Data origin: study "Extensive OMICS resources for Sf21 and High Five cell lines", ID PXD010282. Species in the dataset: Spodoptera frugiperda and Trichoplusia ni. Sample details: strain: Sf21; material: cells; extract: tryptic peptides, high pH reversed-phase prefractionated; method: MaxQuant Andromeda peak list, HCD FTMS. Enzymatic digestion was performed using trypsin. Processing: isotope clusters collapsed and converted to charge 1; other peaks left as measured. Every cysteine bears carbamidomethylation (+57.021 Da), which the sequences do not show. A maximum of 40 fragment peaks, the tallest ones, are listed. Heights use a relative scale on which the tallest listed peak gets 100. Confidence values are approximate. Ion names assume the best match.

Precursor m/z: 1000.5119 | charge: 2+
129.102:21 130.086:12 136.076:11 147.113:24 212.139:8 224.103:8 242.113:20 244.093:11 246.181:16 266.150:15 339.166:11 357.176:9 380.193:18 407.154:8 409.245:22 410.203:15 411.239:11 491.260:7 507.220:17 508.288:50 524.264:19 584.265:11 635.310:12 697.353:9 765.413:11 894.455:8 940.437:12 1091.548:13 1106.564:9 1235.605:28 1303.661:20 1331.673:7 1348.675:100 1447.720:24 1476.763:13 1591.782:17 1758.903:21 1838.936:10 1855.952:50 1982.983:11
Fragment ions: y1 +K (147.113), y2 +V (246.181), y3 +Y (409.245), y6 +IQD (765.413), y7 +E (894.455), y15 (1758.903), y16 +P (1855.952), b3 +SGP (242.113), b4 +P (339.166), b5 +A (410.203), b11 (1106.564), b12 +E (1235.605), b13 +I (1348.675), b15 +QD (1591.782), y1-H2O (129.102), y1-NH3 (130.086), y16-NH3 (1838.936), b3-H2O (224.103), b6-NH3 (507.220), b7-NH3 (635.310), QD internal (244.093), PPA internal (266.150), IQD internal (357.176), PPAN internal (380.193), QDY internal (407.154), PPANK internal (508.288), PTQQE internal (584.265), PTQQEI internal (697.353), Imm-Y (136.076)
Proposed peptide: SGPPANKPTQQEIQDYVK, 99%
PTMs: none; Formula: C87H138N24O30; Monoisotopic mass: 1999.0011 Da; Explained intensity: 80%; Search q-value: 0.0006; Neutral mass: 1999.009 Da